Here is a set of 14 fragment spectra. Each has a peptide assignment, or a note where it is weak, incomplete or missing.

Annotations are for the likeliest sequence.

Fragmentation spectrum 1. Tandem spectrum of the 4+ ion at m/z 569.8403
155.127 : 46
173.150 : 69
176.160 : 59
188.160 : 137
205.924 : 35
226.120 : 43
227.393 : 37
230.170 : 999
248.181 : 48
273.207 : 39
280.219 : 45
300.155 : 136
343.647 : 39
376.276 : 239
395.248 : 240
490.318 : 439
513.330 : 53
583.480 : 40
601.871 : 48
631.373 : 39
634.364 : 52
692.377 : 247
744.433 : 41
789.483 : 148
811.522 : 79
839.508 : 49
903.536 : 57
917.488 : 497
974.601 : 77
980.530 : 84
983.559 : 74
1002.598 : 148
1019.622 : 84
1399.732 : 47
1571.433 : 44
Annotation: y1 = 376.28 | y2 = 490.32 | y4 = 692.38 | y6 = 917.49 | y10++ = 744.43 | b3 = 789.48 | b3++ = 395.25 | b5 = 903.54 | b6 = 1002.60 | b12+++ = 634.36 | a6 = 974.60 | int PQ = 226.12 | cleaved tag = 230.17
Plausible peptides: {"[+229.1629]-K[+229.1629]SDGGVK[+229.1629]PQSN[+0.9840]NK[+229.1629]": "98%"}
Neutral mass: 2275.332 Da; Stretches of unproven order: K1-D3, P8-Q9, S10-N11

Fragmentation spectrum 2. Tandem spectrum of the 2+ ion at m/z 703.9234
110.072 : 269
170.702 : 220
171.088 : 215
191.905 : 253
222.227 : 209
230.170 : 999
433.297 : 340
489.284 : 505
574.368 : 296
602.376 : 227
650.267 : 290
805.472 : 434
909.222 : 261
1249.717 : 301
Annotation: y2 = 433.30 | y5 = 805.47 | b3 = 489.28 | b4 = 602.38 | cleaved tag = 230.17
Plausible peptides: {"[+229.1629]-TGTLPFQGK[+229.1629]": "75%", "other": "25%"}
Neutral mass: 1405.832 Da

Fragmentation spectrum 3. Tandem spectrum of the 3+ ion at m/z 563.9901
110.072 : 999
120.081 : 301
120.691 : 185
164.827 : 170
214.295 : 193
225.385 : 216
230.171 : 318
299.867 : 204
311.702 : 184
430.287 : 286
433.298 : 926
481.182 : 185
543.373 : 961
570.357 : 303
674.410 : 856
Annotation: y2 = 433.30 | y3 = 570.36 | b2 = 430.29 | b3 = 543.37 | b4 = 674.41 | imm H = 110.07 | imm F = 120.08 | cleaved tag = 230.17
Plausible peptides: {"[+229.1629]-LSLMPW[+15.9949]FHGK[+229.1629]": "35%", "[+229.1629]-LSLMP[+15.9949]WFHGK[+229.1629]": "20%", "[+229.1629]-LSLM[+15.9949]PWFHGK[+229.1629]": "10%", "other": "35%"}
Neutral mass: 1688.948 Da

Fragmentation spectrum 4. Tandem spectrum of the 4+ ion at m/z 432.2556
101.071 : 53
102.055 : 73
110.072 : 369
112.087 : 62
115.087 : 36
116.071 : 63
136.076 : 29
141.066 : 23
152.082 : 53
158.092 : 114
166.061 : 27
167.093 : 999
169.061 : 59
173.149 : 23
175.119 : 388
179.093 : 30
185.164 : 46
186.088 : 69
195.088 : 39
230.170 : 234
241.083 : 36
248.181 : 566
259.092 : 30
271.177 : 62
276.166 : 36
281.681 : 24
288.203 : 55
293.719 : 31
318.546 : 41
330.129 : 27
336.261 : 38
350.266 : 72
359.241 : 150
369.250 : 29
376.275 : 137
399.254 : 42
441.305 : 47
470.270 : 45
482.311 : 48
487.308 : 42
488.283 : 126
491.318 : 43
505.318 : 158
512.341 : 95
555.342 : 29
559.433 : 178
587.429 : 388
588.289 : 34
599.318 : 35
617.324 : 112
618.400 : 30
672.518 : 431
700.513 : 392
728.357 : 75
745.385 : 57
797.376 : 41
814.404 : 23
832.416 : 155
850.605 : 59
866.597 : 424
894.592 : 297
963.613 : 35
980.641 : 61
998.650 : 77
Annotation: y1 = 175.12 | y2 = 288.20 | y3 = 359.24 | y4 = 488.28 | y5 = 617.32 | y6 = 745.39 | y7 = 832.42 | b1 = 587.43 | b2 = 700.51 | b3 = 894.59 | b4++ = 491.32 | b5++ = 555.34 | y1-NH3 = 158.09 | y2-NH3 = 271.18 | y4-H2O = 470.27 | y5-H2O = 599.32 | y6-NH3 = 728.36 | y7-H2O = 814.40 | b4-H2O = 963.61 | b4-H2O++ = 482.31 | a1 = 559.43 | a2 = 672.52 | a3 = 866.60 | int EE-H2O = 241.08 | int EE = 259.09 | int EEA = 330.13 | imm Q = 101.07 | imm E = 102.06 | imm H = 110.07 | imm R-NH3 = 112.09 | cleaved tag = 230.17
Plausible peptides: {"[+229.1629]-K[+229.1629]IH[+57.0215]SQEEALR": "90%"}
Neutral mass: 1724.993 Da; Stretches of unproven order: none

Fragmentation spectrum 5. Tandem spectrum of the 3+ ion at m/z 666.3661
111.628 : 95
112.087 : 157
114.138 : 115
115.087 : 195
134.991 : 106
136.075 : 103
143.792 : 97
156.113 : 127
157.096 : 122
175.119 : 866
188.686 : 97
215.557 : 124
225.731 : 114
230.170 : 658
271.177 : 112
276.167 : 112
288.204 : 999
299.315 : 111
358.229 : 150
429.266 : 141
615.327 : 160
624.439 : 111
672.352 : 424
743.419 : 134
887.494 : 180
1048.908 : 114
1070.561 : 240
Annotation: y1 = 175.12 | y2 = 288.20 | y9 = 1070.56 | b1 = 358.23 | b2 = 429.27 | b4 = 615.33 | b5 = 672.35 | y2-NH3 = 271.18 | int GV = 157.10 | imm R-NH3 = 112.09 | cleaved tag = 230.17
Plausible peptides: {"[+229.1629]-QAGEGVRPSPMQLELR": "90%"}
Neutral mass: 1996.076 Da; Stretches of unproven order: G3-E4, V6-R7, P8-E14

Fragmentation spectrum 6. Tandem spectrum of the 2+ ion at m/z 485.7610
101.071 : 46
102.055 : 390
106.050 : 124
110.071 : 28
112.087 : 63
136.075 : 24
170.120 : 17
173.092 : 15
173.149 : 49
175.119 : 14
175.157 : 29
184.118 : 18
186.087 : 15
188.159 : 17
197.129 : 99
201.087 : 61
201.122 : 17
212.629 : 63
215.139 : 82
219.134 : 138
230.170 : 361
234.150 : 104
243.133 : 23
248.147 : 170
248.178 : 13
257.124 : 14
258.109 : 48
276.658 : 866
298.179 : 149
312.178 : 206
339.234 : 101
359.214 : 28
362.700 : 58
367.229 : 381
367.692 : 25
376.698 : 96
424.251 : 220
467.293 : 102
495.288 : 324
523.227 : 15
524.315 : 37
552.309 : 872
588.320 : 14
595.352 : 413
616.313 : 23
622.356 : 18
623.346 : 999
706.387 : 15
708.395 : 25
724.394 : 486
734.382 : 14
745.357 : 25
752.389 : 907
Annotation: y1 = 106.05 | y2 = 219.13 | b1 = 367.23 | b2 = 424.25 | b3 = 495.29 | b4 = 552.31 | b4++ = 276.66 | b5 = 623.35 | b5++ = 312.18 | b6 = 752.39 | b6++ = 376.70 | y2-H2O = 201.12 | b6-H2O = 734.38 | b6-H2O++ = 367.69 | a1 = 339.23 | a3 = 467.29 | a4 = 524.32 | a5 = 595.35 | a6 = 724.39 | int AE-CO = 173.09 | int GAG = 186.09 | int AE = 201.09 | int EI-CO = 215.14 | int EI = 243.13 | int GAGA = 257.12 | int GAE = 258.11 | imm E = 102.06 | imm H = 110.07 | cleaved tag = 230.17
Plausible peptides: {"[+229.1629]-HGAGAEIS": "99%"}
Neutral mass: 969.507 Da; Stretches of unproven order: none

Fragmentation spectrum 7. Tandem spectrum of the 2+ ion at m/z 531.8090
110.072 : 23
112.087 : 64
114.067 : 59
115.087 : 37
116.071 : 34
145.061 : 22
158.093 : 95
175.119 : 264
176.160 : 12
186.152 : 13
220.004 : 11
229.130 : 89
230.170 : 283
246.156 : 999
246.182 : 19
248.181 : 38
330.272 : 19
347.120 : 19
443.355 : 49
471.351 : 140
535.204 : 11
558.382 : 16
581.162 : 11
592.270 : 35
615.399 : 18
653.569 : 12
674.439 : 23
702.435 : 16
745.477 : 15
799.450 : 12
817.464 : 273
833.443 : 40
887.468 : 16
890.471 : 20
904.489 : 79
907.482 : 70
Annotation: y1 = 175.12 | y2 = 246.16 | y6 = 592.27 | b2 = 471.35 | b3 = 558.38 | b4 = 615.40 | b5 = 702.44 | b6 = 817.46 | y1-NH3 = 158.09 | y2-NH3 = 229.13 | b6-H2O = 799.45 | a1 = 330.27 | a2 = 443.36 | a5 = 674.44 | int SG = 145.06 | int SGSD = 347.12 | imm R-NH3 = 112.09 | cleaved tag = 230.17
Plausible peptides: {"K[+229.1629]ISGSDAR": "40%", "[+229.1629]-KISGSDAR": "40%", "other": "20%"}
Neutral mass: 1061.603 Da

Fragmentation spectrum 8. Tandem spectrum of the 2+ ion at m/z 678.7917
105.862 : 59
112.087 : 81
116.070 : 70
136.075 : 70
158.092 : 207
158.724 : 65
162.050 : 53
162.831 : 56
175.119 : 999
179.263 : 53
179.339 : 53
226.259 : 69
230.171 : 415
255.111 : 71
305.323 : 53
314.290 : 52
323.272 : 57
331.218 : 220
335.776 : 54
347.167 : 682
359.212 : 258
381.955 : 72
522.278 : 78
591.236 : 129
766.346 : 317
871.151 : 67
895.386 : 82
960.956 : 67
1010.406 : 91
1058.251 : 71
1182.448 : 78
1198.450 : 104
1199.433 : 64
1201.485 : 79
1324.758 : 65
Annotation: y1 = 175.12 | y3 = 347.17 | y5 = 591.24 | b1 = 359.21 | b2 = 522.28 | b4 = 766.35 | b5 = 895.39 | b6 = 1010.41 | y1-NH3 = 158.09 | a1 = 331.22 | imm R-NH3 = 112.09 | imm Y = 136.08 | cleaved tag = 230.17
Plausible peptides: {"[+229.1629]-EYEDEDGDR": "99%"}
Neutral mass: 1355.569 Da; Stretches of unproven order: E3-D4, G7-D8

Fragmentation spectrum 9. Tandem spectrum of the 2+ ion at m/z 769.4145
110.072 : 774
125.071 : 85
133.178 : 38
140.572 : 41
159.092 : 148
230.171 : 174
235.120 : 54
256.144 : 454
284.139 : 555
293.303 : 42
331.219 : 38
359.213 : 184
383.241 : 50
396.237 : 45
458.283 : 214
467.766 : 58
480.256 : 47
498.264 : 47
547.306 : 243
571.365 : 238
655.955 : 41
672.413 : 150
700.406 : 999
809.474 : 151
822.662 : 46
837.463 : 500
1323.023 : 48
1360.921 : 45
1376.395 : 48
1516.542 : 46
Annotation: b1 = 359.21 | b2 = 458.28 | b3 = 571.37 | b4 = 700.41 | b5 = 837.46 | b6++ = 467.77 | a1 = 331.22 | a4 = 672.41 | a5 = 809.47 | int HP = 235.12 | int PW-CO = 256.14 | int PW = 284.14 | imm H = 110.07 | imm W = 159.09 | cleaved tag = 230.17
Plausible peptides: {"[+229.1629]-EVLEHPWITAN": "99%"}
Neutral mass: 1536.814 Da; Stretches of unproven order: W7-N11

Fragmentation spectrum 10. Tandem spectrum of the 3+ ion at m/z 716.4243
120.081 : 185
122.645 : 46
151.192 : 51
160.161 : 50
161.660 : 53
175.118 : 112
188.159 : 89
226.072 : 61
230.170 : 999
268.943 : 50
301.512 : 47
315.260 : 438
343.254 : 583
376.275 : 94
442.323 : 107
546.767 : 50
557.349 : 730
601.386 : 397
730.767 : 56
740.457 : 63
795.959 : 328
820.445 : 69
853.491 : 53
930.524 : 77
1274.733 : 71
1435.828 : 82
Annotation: y1 = 376.28 | y3 = 601.39 | y12++ = 795.96 | b1 = 343.25 | b2 = 442.32 | b3 = 557.35 | y4-NH3 = 740.46 | a1 = 315.26 | imm F = 120.08 | cleaved tag = 230.17
Plausible peptides: {"[+229.1629]-LVN[+0.9840]GTSQSFIIRPQK[+229.1629]": "90%"}
Neutral mass: 2146.251 Da; Stretches of unproven order: G4-R12, P13-Q14

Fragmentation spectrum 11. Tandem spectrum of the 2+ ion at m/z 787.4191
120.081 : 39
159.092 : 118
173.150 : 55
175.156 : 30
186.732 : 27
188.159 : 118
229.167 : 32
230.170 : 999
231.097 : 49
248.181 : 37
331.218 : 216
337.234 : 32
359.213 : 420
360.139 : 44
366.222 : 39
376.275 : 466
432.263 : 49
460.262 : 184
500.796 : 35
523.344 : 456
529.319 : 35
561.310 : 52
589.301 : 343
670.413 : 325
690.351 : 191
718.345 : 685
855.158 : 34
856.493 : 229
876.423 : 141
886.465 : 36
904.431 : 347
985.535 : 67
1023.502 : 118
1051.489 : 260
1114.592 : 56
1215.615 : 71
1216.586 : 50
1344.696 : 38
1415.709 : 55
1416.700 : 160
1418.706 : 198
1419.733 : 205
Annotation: y1 = 376.28 | y2 = 523.34 | y3 = 670.41 | y4 = 856.49 | y5 = 985.54 | y7 = 1215.62 | b1 = 359.21 | b2 = 460.26 | b3 = 589.30 | b4 = 718.35 | b5 = 904.43 | b6 = 1051.49 | a1 = 331.22 | a2 = 432.26 | a3 = 561.31 | a4 = 690.35 | a6 = 1023.50 | int TE = 231.10 | int TEE = 360.14 | imm F = 120.08 | imm W = 159.09 | cleaved tag = 230.17
Plausible peptides: {"[+229.1629]-ETEEWFFK[+229.1629]": "99%"}
Neutral mass: 1572.824 Da; Stretches of unproven order: none

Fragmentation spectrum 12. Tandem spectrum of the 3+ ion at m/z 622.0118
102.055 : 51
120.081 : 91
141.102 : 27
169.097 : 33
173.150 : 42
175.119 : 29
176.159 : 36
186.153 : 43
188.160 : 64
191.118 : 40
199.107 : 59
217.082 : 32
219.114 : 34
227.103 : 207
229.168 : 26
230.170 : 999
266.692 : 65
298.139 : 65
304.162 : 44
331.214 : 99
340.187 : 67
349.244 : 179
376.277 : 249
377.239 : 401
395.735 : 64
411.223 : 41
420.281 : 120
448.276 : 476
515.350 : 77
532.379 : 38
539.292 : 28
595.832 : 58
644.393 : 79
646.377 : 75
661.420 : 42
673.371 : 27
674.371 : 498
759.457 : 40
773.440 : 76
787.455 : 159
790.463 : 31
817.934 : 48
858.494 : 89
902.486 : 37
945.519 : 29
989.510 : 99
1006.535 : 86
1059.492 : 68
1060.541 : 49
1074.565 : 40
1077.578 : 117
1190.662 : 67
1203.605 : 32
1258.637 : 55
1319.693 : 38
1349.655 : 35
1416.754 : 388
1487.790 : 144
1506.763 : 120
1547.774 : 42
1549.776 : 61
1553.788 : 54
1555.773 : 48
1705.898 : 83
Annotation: y1 = 376.28 | y2 = 532.38 | y2++ = 266.69 | y3 = 661.42 | y3++ = 331.21 | y4 = 790.46 | y4++ = 395.74 | y6 = 1006.54 | y7 = 1077.58 | y7++ = 539.29 | y8 = 1190.66 | y8++ = 595.83 | y9 = 1319.69 | y10 = 1416.75 | y11 = 1487.79 | b1 = 377.24 | b2 = 448.28 | b4 = 674.37 | b5 = 787.46 | b6 = 858.49 | b7 = 945.52 | b8 = 1074.57 | b9 = 1203.61 | y2-NH3 = 515.35 | y3-NH3 = 644.39 | y4-NH3 = 773.44 | y5-NH3 = 902.49 | y6-NH3 = 989.51 | y7-NH3 = 1060.54 | a1 = 349.24 | a2 = 420.28 | a4 = 646.38 | a5 = 759.46 | int AP-CO = 141.10 | int AP = 169.10 | int PE-CO = 199.11 | int SE = 217.08 | int PE = 227.10 | int APE = 298.14 | int PEI = 340.19 | int APEI = 411.22 | imm E = 102.06 | imm F = 120.08 | cleaved tag = 230.17
Plausible peptides: {"[+229.1629]-FAPEIASEEERK[+229.1629]": "99%"}
Neutral mass: 1863.014 Da; Stretches of unproven order: none

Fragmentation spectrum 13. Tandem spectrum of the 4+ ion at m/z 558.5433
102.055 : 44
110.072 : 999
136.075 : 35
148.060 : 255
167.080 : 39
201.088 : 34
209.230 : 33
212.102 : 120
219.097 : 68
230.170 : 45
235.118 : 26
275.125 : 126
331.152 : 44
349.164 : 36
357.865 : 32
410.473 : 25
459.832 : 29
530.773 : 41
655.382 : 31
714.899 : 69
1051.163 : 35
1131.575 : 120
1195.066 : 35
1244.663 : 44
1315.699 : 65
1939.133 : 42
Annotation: y1 = 148.06 | y2 = 219.10 | b7++ = 530.77 | b8 = 1131.58 | b9 = 1244.66 | b10 = 1315.70 | b11++ = 714.90 | y2-H2O = 201.09 | int PN = 212.10 | int HP = 235.12 | int HH = 275.13 | int HPN = 349.16 | imm E = 102.06 | imm H = 110.07 | imm Y = 136.08 | cleaved tag = 230.17
Plausible peptides: {"[+229.1629]-RDQNYPGAIAIHHPNVAE": "90%"}
Neutral mass: 2230.144 Da; Stretches of unproven order: R1-G7, H12-V16

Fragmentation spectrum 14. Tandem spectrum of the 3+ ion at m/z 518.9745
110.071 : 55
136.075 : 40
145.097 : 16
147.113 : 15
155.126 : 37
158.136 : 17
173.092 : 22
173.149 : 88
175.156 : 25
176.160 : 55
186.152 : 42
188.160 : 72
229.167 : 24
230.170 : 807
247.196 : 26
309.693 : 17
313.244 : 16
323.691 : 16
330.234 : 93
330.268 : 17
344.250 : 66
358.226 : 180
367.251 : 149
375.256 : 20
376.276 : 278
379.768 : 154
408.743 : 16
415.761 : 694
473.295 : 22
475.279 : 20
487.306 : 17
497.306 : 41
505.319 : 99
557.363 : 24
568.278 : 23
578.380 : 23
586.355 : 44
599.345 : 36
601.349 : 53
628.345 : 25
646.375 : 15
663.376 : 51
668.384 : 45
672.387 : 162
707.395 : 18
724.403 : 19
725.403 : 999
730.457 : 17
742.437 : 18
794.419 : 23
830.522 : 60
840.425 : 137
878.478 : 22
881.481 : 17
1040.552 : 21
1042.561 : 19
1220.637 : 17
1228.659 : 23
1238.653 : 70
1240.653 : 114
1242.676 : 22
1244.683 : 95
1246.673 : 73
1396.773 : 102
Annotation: y1 = 376.28 | y2 = 505.32 | y3 = 668.38 | y4 = 725.40 | y5 = 840.43 | y6++ = 599.35 | b1 = 358.23 | b3 = 830.52 | b3++ = 415.76 | y2-H2O = 487.31 | y4-H2O = 707.40 | a1 = 330.23 | int K[+229.1629]N[+0.9840] = 473.30 | imm Y = 136.08 | cleaved tag = 230.17
Plausible peptides: {"[+229.1629]-QK[+229.1629]N[+0.9840]GYEK[+229.1629]": "99%"}
Neutral mass: 1553.902 Da; Stretches of unproven order: none

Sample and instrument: Sample species: Homo sapiens. Protease: trypsin.